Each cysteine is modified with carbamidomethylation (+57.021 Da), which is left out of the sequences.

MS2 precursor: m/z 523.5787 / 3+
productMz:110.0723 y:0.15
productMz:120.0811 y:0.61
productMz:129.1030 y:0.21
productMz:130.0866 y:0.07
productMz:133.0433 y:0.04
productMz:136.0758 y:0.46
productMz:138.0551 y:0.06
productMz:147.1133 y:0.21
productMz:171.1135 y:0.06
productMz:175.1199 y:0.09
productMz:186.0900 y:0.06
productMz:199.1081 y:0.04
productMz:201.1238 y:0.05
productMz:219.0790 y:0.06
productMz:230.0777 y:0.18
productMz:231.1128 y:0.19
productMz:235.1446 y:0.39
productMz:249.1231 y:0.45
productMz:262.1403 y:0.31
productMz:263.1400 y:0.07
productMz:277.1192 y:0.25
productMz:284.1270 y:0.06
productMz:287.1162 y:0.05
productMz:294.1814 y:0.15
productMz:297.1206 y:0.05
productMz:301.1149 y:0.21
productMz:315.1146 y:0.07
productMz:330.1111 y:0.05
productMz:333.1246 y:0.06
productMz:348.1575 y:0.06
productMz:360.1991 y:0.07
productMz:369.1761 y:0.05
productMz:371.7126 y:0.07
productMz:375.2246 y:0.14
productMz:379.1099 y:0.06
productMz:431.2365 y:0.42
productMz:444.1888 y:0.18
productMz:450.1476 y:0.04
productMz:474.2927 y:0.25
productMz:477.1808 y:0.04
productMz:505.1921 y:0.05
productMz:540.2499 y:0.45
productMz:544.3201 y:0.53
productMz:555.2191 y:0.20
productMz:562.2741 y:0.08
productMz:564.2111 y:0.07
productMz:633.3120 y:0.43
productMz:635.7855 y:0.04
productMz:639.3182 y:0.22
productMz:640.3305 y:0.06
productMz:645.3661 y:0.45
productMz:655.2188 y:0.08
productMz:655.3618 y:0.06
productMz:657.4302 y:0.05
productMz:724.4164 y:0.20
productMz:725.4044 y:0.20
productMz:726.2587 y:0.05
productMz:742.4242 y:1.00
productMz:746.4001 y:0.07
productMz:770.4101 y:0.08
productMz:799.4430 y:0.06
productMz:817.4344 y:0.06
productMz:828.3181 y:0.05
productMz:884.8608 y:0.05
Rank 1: FEAM[+15.9949]CATPTLANAR
Assignment confidence: 0.99
Mods: oxidation on M4
Elemental formula: C65H105N19O22S2
Precursor error: +1.3 ppm
Explained intensity: 47%
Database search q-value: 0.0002
From protein: Ribonucleoside-diphosphate reductase subunit alpha (nrdA, P55982)
Species: Helicobacter pylori
Measured neutral mass: 1567.714 Da
Order not fixed by the main ion series: F1-E2, M4-C5, N12-A13
Ion assignments: 120.0811 = imm F, 133.0433 = imm C(cam), 171.1135 = internal TP-CO, 175.1199 = y1, 199.1081 = internal TP, 219.0790 = internal AM[+15.9949], 249.1231 = a2, 277.1192 = b2, 315.1146 = internal CAT-H2O, 333.1246 = internal CAT, 348.1575 = b3, 360.1991 = y3, 371.7126 = y7 2+, 379.1099 = internal AM[+15.9949]C, 431.2365 = y4, 450.1476 = internal AM[+15.9949]CA, 477.1808 = b4-H2O, 544.3201 = y5, 645.3661 = y6, 655.2188 = b5, 724.4164 = y7-H2O, 725.4044 = y7-NH3, 726.2587 = b6, 742.4242 = y7
Probably mixed in: DNALANLCR (2+), giving 230.0777 = b2, 301.1149 = b3, 562.2741 = y4, 633.3120 = y5, 746.4001 = y6, 817.4344 = y7

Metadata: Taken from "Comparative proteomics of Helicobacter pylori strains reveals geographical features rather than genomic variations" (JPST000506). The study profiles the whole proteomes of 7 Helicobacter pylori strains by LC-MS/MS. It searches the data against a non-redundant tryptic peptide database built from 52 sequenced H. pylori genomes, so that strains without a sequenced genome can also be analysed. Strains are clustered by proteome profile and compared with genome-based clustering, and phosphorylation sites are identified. The peptides come from proteins digested with trypsin.